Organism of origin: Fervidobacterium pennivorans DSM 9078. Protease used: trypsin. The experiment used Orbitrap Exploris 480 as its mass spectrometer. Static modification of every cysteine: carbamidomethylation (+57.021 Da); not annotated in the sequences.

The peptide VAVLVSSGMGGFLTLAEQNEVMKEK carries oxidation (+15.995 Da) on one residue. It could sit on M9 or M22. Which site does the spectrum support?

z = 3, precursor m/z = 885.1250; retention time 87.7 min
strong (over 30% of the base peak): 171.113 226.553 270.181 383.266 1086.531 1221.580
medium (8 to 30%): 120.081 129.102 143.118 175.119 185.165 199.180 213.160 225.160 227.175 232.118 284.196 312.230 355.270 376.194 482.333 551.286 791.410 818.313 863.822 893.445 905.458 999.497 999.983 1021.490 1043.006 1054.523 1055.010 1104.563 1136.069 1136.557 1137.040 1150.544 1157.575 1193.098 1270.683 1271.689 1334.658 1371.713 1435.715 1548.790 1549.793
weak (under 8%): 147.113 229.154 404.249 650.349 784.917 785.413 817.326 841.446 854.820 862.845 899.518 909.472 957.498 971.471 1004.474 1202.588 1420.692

The site is M22, that is, VAVLVSSGMGGFLTLAEQNEVM[+15.9949]KEK. What is seen for y9 at 1150.544, y10 at 1221.580 and y12 at 1435.715 fits M22 and does not fit M9.

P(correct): 0.99
Peak labels: y1 (147.11), y3 (404.25), y4 (551.29), y5 (650.35), y7 (893.45), y8 (1021.49), y9 (1150.54), y10 (1221.58), y11 (1334.66), y12 (1435.72), y13 (1548.79), y16^2 (905.46), y18^2 (999.50), y19^2 (1043.01), y20^2 (1086.53), y21^2 (1136.07), b2 (171.11), b3 (270.18), b4 (383.27), b5 (482.33), y1-H2O (129.10), y8-CH4SO (957.50), y8-NH3 (1004.47), y10-CH4SO (1157.58), y12-CH4SO (1371.71), y20-CH4SO^2 (1054.52), a2 (143.12), a4 (355.27), int. VL-CO (185.17), int. VL (213.16), int. AVL (284.20), int. VLV (312.23), imm(F) (120.08), y13 isotope (1549.79)